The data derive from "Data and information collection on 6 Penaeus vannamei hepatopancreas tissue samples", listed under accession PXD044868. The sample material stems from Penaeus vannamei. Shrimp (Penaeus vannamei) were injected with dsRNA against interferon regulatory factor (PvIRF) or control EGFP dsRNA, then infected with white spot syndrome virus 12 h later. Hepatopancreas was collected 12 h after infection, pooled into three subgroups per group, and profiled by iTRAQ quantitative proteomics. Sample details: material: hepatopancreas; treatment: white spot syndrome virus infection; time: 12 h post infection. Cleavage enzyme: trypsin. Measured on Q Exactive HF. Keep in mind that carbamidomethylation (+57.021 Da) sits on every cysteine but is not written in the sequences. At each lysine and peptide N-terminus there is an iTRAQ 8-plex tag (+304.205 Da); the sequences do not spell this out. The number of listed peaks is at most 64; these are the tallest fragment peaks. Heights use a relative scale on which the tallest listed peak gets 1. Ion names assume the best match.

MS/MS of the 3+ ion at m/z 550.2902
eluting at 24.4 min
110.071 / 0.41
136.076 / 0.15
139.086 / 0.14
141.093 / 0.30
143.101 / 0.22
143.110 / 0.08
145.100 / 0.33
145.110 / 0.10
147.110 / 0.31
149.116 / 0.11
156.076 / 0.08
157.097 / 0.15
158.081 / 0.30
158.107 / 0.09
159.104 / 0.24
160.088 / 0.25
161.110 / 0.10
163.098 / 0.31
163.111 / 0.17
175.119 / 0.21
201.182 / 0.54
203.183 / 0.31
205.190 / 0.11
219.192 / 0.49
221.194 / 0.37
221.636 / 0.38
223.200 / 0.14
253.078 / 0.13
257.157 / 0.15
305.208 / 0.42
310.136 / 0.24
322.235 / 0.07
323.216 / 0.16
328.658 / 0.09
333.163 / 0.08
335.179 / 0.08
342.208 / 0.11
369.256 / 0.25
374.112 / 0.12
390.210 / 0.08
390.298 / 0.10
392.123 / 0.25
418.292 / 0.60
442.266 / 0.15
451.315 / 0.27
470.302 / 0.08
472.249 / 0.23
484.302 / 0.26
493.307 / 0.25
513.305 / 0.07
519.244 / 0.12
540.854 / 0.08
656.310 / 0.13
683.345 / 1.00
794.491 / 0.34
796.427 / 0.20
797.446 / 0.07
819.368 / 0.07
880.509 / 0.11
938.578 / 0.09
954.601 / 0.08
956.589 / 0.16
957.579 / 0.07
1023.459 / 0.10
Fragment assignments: y1 175.119 | y3 390.210 | y4 519.244 | y5 656.310 | y5^2 328.658 | y6 819.368 | y8 1023.459 | b1 442.266 | b1^2 221.636 | b2 513.305 | b2^2 257.157 | b4^2 342.208 | immonium H 110.071 | immonium Y 136.076
Peptide call: HALGFYHEQSR (prob. 0.85); HAIGFYHEQSR (prob. 0.15)
These differ only by I and L, which have the same mass.
Calculated mass: 1647.8424 Da
Precursor mass error: +3.8 ppm
Explained intensity: 17%
Specificity: one end was not made by the enzyme